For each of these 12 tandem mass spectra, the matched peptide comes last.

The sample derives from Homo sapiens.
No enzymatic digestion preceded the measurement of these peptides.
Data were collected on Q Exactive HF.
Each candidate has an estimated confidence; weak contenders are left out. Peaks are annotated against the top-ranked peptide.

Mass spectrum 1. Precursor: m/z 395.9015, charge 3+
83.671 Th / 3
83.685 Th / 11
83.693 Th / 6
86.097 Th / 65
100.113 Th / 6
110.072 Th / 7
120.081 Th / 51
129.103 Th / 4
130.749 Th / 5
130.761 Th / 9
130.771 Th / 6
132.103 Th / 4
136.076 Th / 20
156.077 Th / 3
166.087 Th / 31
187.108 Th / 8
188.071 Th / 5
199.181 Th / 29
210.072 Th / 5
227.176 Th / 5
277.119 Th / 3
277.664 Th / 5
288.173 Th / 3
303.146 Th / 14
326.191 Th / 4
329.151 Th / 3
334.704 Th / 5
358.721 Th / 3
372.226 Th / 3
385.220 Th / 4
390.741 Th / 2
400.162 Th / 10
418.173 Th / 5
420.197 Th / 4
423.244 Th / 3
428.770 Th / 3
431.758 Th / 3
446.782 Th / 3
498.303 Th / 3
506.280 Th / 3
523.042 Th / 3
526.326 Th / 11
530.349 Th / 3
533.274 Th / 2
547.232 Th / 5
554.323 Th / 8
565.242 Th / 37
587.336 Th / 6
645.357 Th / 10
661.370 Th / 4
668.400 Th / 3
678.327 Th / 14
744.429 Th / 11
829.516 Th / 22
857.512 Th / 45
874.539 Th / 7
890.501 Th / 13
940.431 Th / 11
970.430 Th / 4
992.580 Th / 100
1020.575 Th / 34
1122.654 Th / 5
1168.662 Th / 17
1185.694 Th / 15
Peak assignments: [(86.097, "imm. L/I"), (110.072, "imm. H"), (120.081, "imm. F"), (166.087, "y1+"), (277.119, "y2-NH3+"), (277.664, "b4++"), (326.191, "b5++"), (446.782, "b7++"), (526.326, "a4+"), (554.323, "b4+"), (874.539, "b7-H2O+"), (1185.694, "p+")]
Likeliest peptide: HRLFPKLQF [probable]
Organism: Homo sapiens

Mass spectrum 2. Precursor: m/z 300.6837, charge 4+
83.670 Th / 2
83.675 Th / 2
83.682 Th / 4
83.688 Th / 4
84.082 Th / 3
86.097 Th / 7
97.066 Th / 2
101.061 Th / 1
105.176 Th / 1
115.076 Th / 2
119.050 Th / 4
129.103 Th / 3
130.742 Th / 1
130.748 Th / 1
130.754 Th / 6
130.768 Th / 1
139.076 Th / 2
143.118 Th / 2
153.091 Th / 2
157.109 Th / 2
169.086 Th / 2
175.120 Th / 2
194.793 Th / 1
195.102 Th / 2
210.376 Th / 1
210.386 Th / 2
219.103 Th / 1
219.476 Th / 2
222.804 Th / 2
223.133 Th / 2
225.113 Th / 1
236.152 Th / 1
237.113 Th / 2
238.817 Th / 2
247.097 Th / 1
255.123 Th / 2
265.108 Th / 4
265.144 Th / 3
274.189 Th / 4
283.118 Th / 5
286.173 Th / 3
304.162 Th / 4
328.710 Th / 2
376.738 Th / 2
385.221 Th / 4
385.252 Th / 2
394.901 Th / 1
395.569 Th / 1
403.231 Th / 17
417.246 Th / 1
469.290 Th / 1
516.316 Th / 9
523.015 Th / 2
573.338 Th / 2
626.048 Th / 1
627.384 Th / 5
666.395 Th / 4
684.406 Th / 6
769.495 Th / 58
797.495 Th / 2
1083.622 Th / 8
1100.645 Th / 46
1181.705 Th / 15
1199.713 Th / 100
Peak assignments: [(84.082, "imm. K-NH3"), (86.097, "imm. L/I"), (157.109, "b2++"), (274.189, "y2+"), (385.221, "y3-H2O+"), (403.231, "y3+"), (516.316, "y4+"), (573.338, "y5+"), (627.384, "b4+"), (666.395, "b5-H2O+"), (684.406, "b5+"), (769.495, "a6+"), (797.495, "b6+"), (1199.713, "p+")]
Likeliest peptide: RRWKGLERV [confident]
Organism: Homo sapiens

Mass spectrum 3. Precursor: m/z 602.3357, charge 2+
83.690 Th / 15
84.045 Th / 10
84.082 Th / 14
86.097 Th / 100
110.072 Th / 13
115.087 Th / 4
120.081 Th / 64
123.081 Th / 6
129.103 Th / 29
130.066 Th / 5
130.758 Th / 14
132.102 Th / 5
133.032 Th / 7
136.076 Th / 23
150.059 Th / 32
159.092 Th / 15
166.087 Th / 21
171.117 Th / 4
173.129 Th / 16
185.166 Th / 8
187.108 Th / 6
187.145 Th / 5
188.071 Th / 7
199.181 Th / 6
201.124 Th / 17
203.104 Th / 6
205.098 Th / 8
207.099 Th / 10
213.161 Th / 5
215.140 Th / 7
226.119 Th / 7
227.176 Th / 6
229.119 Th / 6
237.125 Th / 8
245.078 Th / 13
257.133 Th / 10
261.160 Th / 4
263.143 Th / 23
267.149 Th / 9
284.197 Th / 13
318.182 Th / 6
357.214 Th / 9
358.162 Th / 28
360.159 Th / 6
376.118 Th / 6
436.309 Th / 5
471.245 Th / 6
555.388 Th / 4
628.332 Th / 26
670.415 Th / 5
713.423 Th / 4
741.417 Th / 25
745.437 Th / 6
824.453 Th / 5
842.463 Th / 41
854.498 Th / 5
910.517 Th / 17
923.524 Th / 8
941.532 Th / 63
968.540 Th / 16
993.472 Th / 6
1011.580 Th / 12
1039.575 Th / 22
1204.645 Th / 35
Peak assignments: [(84.082, "imm. K-NH3"), (86.097, "imm. L/I"), (150.059, "y1+"), (173.129, "a2+"), (201.124, "b2+"), (263.143, "y2+"), (357.214, "int KLD"), (555.388, "b5+"), (670.415, "b6+"), (824.453, "b8-H2O+"), (842.463, "b8+"), (923.524, "b9-H2O+"), (941.532, "b9+")]
Likeliest peptide: SILKLDGDVLM [confident]
Organism: Homo sapiens

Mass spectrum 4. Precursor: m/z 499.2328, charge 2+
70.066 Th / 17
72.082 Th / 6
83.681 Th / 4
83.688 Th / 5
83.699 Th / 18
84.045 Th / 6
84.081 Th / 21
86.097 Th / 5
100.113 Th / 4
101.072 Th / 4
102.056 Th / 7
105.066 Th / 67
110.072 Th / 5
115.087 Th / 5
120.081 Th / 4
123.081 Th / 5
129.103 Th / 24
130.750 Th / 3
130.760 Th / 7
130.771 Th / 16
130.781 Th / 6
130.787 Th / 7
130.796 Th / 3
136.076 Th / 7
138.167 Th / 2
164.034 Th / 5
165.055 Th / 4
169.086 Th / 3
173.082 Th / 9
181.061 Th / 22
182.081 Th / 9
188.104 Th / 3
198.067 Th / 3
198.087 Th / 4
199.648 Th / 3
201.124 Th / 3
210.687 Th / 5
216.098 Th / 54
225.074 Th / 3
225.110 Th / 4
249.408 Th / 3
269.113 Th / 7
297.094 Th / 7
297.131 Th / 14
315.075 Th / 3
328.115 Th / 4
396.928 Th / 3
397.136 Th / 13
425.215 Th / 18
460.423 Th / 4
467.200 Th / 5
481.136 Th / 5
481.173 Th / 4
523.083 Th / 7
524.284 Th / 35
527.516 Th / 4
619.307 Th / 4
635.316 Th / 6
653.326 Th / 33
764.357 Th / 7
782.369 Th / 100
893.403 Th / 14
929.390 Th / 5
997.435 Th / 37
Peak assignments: [(72.082, "imm. V"), (84.045, "imm. E-H2O"), (101.072, "imm. Q"), (102.056, "imm. E"), (136.076, "imm. Y"), (182.081, "y1+"), (188.104, "a2+"), (198.087, "b2-H2O+"), (216.098, "b2+"), (269.113, "y2+"), (328.115, "b3-NH3+"), (425.215, "y3+"), (524.284, "y4+"), (635.316, "y5-H2O+"), (653.326, "y5+"), (764.357, "y6-H2O+"), (782.369, "y6+"), (893.403, "y7-NH3+")]
Likeliest peptide: SQEEVRSY [confident]
Organism: Homo sapiens

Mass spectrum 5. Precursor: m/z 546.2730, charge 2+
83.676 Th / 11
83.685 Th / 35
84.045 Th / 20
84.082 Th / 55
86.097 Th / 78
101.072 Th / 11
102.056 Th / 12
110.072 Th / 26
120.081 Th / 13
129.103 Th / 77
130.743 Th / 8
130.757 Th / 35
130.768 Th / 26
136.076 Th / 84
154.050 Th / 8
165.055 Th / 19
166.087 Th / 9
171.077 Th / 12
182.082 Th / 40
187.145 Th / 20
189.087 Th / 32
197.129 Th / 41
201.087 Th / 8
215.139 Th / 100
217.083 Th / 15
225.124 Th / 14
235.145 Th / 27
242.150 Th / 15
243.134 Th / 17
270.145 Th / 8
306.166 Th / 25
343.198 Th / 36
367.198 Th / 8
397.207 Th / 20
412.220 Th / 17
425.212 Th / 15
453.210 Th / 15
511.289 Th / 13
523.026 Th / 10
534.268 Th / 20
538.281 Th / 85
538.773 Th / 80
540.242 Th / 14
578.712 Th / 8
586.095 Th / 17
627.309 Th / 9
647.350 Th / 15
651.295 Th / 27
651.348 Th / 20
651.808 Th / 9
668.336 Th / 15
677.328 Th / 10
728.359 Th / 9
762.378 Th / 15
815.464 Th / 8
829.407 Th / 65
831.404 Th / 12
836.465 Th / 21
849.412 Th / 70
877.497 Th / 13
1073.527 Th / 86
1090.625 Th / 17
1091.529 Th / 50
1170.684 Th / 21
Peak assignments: [(84.045, "imm. E-H2O"), (84.082, "imm. K-NH3"), (86.097, "imm. L/I"), (102.056, "a1+"), (110.072, "imm. H"), (136.076, "imm. Y"), (182.082, "y1+"), (215.139, "a2+"), (225.124, "b2-H2O+"), (243.134, "b2+"), (397.207, "y3+"), (425.212, "y7++"), (453.210, "int SDLH"), (534.268, "y4+"), (647.350, "y5+"), (677.328, "b6-H2O+"), (762.378, "y6+"), (831.404, "y7-H2O+"), (849.412, "y7+")]
Likeliest peptide: ELSDLHSKY [confident]
Organism: Homo sapiens

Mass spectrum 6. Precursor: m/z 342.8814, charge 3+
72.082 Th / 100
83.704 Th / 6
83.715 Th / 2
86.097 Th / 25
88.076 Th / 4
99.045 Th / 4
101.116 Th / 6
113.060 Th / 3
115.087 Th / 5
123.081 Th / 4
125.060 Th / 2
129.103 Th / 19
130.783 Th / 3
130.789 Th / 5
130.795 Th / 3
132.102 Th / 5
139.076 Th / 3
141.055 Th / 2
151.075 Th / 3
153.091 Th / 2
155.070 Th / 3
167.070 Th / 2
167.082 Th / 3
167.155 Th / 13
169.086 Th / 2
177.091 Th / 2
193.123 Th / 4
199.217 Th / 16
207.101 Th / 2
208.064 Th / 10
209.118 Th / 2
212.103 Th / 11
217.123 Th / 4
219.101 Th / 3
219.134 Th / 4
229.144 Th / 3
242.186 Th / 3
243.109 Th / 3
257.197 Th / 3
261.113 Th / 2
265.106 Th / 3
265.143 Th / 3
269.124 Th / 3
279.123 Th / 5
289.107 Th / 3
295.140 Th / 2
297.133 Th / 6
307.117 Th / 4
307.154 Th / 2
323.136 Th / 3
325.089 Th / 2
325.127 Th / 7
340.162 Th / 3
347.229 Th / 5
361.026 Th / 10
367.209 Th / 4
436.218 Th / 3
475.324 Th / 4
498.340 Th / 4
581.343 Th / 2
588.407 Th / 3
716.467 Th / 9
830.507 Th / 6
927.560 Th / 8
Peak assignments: [(72.082, "imm. V"), (86.097, "imm. L/I"), (132.102, "y1+"), (212.103, "int PN"), (219.134, "y2+"), (242.186, "int LK"), (243.109, "int NGA"), (257.197, "int KK"), (269.124, "int PNG"), (340.162, "int PNGA"), (347.229, "y3+"), (475.324, "y4+"), (581.343, "int PNGALK"), (588.407, "y5+"), (716.467, "y7+"), (830.507, "y8+"), (927.560, "y9+")]
Likeliest peptide: VPNGALKKSL [confident]
Organism: Homo sapiens

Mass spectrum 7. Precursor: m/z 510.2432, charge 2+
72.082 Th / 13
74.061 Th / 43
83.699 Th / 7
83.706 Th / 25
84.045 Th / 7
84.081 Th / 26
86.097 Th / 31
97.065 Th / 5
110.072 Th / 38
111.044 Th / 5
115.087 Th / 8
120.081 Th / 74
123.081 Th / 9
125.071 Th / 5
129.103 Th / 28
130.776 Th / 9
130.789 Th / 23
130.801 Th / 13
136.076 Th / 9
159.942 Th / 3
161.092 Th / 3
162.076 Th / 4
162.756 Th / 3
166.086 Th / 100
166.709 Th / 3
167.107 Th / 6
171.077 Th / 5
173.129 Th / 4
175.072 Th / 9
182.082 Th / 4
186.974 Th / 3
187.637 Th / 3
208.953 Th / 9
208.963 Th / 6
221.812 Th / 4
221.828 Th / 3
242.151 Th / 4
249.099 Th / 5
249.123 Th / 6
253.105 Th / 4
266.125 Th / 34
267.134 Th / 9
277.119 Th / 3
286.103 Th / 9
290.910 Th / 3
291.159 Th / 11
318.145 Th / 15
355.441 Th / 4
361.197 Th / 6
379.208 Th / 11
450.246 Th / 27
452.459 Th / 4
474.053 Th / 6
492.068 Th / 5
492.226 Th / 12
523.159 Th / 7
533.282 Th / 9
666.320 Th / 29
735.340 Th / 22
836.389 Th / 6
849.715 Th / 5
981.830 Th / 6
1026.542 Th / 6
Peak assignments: [(74.061, "imm. T"), (84.045, "imm. Q-NH3"), (86.097, "imm. L/I"), (110.072, "imm. H"), (120.081, "imm. F"), (166.086, "y1+"), (242.151, "int QL"), (249.099, "b2-NH3+"), (249.123, "y2-H2O+"), (266.125, "b2+"), (267.134, "y2+"), (361.197, "b3-H2O+"), (379.208, "b3+"), (450.246, "b4+"), (533.282, "b5-H2O+"), (666.320, "b6+"), (735.340, "b7-H2O+"), (836.389, "b8-H2O+")]
Likeliest peptide: HQLATDSTF [confident]
Organism: Homo sapiens

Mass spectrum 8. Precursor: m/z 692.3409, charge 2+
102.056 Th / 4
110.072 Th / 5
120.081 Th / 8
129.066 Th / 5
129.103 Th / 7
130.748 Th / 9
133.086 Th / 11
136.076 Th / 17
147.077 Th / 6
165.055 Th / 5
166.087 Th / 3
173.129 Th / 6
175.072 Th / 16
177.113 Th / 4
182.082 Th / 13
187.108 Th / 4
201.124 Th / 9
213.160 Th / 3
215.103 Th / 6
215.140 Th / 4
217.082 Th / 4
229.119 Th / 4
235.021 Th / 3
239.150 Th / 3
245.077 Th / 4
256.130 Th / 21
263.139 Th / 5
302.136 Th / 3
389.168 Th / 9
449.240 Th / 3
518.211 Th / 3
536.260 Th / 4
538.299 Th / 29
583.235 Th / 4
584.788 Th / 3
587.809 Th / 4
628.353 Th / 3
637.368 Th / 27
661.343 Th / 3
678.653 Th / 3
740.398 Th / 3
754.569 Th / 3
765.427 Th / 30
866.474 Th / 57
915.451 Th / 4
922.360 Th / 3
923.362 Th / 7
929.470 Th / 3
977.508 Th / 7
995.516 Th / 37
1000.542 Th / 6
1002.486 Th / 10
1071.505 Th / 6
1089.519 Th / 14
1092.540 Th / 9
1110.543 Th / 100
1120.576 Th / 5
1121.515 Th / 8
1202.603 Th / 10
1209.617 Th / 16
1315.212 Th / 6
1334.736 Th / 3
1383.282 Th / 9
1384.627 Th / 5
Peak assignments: [(102.056, "imm. E"), (136.076, "imm. Y"), (147.077, "a2+"), (173.129, "int SL-CO"), (175.072, "b2+"), (182.082, "y1+"), (187.108, "int SV"), (201.124, "int SL"), (215.103, "int VD"), (217.082, "int DE-CO"), (245.077, "int DE"), (256.130, "b3-H2O+"), (302.136, "int SVD"), (389.168, "b4+"), (518.211, "b5+"), (536.260, "b10-H2O++"), (538.299, "y4+"), (637.368, "y5+"), (765.427, "y6+"), (866.474, "y7+"), (977.508, "y8-H2O+"), (995.516, "y8+"), (1002.486, "b9+"), (1071.505, "b10-H2O+"), (1089.519, "b10+"), (1092.540, "y9-H2O+"), (1110.543, "y9+"), (1202.603, "b11+"), (1209.617, "y10+")]
Likeliest peptide: SSVDETQVRSLY [confident]
Organism: Homo sapiens

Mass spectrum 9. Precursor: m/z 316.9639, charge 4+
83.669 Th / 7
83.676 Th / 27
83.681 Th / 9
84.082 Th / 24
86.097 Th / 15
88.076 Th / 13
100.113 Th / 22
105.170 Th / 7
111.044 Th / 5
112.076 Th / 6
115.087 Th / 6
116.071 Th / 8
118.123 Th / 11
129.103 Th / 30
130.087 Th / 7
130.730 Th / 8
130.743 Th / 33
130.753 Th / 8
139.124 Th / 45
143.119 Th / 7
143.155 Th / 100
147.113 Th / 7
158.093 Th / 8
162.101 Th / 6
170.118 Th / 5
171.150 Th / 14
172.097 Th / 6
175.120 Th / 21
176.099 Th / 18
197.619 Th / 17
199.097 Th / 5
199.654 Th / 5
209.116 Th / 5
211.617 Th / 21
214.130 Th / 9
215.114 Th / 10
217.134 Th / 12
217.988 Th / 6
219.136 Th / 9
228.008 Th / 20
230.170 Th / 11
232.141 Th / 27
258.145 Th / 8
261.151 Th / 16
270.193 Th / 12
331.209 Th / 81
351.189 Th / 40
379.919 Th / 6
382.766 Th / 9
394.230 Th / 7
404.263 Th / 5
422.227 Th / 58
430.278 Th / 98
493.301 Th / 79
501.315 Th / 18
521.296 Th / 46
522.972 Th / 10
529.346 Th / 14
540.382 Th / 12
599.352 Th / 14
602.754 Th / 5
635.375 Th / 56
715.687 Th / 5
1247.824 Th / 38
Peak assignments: [(84.082, "imm. K-NH3"), (86.097, "imm. L/I"), (129.103, "y1-H2O+"), (130.087, "y1-NH3+"), (147.113, "y1+"), (270.193, "b4++"), (382.766, "b6++"), (404.263, "y3+"), (501.315, "y4+")]
Likeliest peptide: RRILPKPTRK [probable]
Organism: Homo sapiens

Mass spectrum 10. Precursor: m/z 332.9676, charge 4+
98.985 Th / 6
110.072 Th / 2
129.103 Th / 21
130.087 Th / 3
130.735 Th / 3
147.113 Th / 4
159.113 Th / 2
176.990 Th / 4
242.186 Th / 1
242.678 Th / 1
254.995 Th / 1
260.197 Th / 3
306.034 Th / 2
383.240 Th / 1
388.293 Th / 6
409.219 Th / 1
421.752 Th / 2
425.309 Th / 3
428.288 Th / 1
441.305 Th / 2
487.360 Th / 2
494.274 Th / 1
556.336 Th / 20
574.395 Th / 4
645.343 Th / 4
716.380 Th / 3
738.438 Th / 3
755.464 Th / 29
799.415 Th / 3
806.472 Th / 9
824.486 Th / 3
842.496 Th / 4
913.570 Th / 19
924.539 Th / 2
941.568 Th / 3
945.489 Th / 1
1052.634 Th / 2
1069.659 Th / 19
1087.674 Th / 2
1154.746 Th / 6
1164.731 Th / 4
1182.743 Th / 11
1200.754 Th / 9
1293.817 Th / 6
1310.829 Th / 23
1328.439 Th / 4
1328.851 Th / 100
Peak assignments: [(129.103, "y1-H2O+"), (130.087, "y1-NH3+"), (147.113, "y1+"), (242.186, "y2-H2O+"), (260.197, "y2+"), (388.293, "y3+"), (421.752, "b7++"), (428.288, "int SVKI"), (441.305, "b3+"), (487.360, "y4+"), (556.336, "b4+"), (574.395, "y5+"), (738.438, "b6-NH3+"), (755.464, "b6+"), (824.486, "b7-H2O+"), (842.496, "b7+"), (913.570, "a8+"), (924.539, "b8-NH3+"), (941.568, "b8+"), (1052.634, "b9-NH3+"), (1069.659, "b9+"), (1154.746, "y10-H2O+"), (1164.731, "b10-H2O+"), (1182.743, "b10+"), (1328.851, "p+")]
Likeliest peptide: RRKDAKSVKIK [confident]
Organism: Homo sapiens

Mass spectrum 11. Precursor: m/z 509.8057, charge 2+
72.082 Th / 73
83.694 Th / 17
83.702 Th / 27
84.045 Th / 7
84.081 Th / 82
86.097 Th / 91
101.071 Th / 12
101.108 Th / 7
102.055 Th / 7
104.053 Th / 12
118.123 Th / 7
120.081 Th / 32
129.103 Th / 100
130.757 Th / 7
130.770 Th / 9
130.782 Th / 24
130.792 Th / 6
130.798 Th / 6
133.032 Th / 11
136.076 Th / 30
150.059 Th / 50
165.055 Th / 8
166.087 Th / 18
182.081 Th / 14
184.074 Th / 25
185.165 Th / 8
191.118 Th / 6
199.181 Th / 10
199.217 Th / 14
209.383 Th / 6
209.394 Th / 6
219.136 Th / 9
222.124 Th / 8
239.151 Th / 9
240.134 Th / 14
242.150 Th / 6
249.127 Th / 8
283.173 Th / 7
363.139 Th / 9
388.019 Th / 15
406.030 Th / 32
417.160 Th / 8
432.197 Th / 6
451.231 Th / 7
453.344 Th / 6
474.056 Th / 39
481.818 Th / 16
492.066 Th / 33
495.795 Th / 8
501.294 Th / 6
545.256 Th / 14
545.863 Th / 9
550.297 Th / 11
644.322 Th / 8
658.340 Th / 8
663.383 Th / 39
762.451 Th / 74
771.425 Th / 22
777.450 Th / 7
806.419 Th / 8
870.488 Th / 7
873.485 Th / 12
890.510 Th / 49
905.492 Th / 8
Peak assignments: [(72.082, "imm. V"), (84.045, "imm. E-H2O"), (84.081, "imm. K-NH3"), (86.097, "imm. L/I"), (101.071, "imm. Q"), (101.108, "a1+"), (102.055, "imm. E"), (120.081, "imm. F"), (166.087, "y1+"), (239.151, "b2-H2O+"), (240.134, "b2-NH3+"), (451.231, "y3+"), (501.294, "p-NH3++"), (550.297, "y4+"), (663.383, "y5+"), (762.451, "y6+"), (873.485, "y7-NH3+"), (890.510, "y7+")]
Likeliest peptide: KQVIVREF [confident]
Organism: Homo sapiens

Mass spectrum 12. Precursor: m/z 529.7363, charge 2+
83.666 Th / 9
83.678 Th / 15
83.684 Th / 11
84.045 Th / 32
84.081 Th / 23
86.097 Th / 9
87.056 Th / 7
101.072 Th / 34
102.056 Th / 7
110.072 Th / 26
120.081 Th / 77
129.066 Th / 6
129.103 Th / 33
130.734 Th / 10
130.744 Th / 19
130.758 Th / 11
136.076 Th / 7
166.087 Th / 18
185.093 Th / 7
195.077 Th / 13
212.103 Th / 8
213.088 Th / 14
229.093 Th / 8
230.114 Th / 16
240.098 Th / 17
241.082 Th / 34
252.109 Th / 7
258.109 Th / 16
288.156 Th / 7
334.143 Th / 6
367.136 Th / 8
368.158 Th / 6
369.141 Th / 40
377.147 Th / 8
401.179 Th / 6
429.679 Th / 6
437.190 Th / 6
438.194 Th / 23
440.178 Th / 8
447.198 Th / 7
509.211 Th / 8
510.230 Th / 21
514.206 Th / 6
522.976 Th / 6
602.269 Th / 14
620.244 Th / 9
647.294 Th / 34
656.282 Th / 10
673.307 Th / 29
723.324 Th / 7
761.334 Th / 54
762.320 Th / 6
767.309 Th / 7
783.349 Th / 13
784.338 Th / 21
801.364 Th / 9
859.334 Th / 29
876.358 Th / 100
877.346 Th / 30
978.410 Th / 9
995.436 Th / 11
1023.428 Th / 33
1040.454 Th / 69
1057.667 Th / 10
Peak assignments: [(84.045, "imm. E-H2O"), (87.056, "imm. N"), (101.072, "a1+"), (102.056, "imm. E"), (110.072, "imm. H"), (120.081, "imm. F"), (166.087, "y1+"), (229.093, "int NN"), (230.114, "a2+"), (240.098, "b2-H2O+"), (241.082, "b2-NH3+"), (252.109, "int HN"), (258.109, "b2+"), (368.158, "b3-H2O+"), (369.141, "b3-NH3+"), (377.147, "y3-NH3+"), (437.190, "int AHNN"), (438.194, "b8-H2O++"), (440.178, "b4-NH3+"), (447.198, "b8++"), (510.230, "b5-H2O+"), (514.206, "y4-NH3+"), (602.269, "y5+"), (647.294, "b6-H2O+"), (656.282, "y6-NH3+"), (673.307, "y6+"), (761.334, "b7-H2O+"), (762.320, "b7-NH3+"), (784.338, "y7-NH3+"), (801.364, "y7+"), (876.358, "b8-NH3+")]
Likeliest peptide: QEQAAHNNF [confident]
Organism: Homo sapiens